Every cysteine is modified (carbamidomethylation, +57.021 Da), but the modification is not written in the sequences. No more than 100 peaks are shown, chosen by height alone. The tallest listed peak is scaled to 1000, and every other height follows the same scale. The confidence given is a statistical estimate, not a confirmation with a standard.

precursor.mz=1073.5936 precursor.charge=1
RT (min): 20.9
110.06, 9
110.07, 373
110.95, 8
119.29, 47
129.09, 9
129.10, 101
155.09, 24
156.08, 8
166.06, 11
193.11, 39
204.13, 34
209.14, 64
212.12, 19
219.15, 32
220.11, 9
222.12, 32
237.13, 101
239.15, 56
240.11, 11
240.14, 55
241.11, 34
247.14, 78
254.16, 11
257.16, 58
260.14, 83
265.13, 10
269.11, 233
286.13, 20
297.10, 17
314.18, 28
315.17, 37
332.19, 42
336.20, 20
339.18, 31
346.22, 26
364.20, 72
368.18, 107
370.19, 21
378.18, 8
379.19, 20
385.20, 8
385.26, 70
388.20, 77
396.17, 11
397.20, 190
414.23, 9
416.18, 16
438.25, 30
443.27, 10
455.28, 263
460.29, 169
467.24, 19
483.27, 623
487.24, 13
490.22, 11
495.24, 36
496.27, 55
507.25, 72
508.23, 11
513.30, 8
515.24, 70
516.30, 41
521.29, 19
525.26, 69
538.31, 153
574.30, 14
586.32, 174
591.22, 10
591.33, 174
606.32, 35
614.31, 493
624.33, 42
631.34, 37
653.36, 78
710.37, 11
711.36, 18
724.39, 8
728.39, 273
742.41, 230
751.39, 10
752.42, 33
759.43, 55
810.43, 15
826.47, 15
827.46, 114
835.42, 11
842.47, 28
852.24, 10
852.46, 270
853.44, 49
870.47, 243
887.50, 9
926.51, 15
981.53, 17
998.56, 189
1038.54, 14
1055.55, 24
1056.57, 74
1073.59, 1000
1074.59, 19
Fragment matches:
| m/z | ion |
|---|---|
| 110.07 | Imm-H |
| 204.13 | y2 |
| 209.14 | internal VH-CO |
| 219.15 | a2 |
| 237.13 | internal VH |
| 241.11 | internal HM-CO |
| 247.14 | b2 |
| 257.16 | internal KQ |
| 260.14 | internal MK |
| 269.11 | internal HM |
| 314.18 | y3-H2O |
| 332.19 | y3 |
| 336.20 | internal VVH |
| 346.22 | b3 |
| 368.18 | internal VHM |
| 385.26 | internal KQK |
| 388.20 | internal MKQ |
| 397.20 | internal HMK |
| 443.27 | y4-NH3 |
| 455.28 | a4 |
| 460.29 | y4 |
| 467.24 | internal VVHM |
| 483.27 | b4 |
| 496.27 | internal VHMK |
| 516.30 | internal MKQK |
| 525.26 | internal HMKQ |
| 574.30 | y5-NH3 |
| 586.32 | a5 |
| 591.33 | y5 |
| 614.31 | b5 |
| 711.36 | y6-NH3 |
| 728.39 | y6 |
| 742.41 | b6 |
| 810.43 | y7-NH3 |
| 827.46 | y7 |
| 842.47 | a7 |
| 852.46 | b7-H2O |
| 853.44 | b7-NH3 |
| 870.47 | b7 |
| 981.53 | b8-NH3 |
| 998.56 | b8 |
| 1056.57 | precursor-NH3 |
| 1073.59 | precursor |
| 1074.59 | precursor 13C |
Putative peptide: FVVHMKQKG (high, 99%)
Modifications: none
Calculated mass: 1072.5852 Da
Mass error: +1.1 ppm
Matched intensity: 80%
Bond coverage: 7 of 8
Protein's organism: Homo sapiens

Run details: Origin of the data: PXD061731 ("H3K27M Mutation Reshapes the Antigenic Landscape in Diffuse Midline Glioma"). The sample was taken from Homo sapiens. Conditions of this sample: strain: BT245; material: cells; genotype: H3K27M knockout (mutant H3F3A allele disrupted); health: diffuse midline glioma, H3K27-altered; treatment: untreated; medium: tumour stem medium; extract: HLA class I immunoprecipitation (W6/32). Data were acquired on peptides that had not been treated with a protease. Which instrument and fragmentation? Orbitrap Exploris 480 and HCD.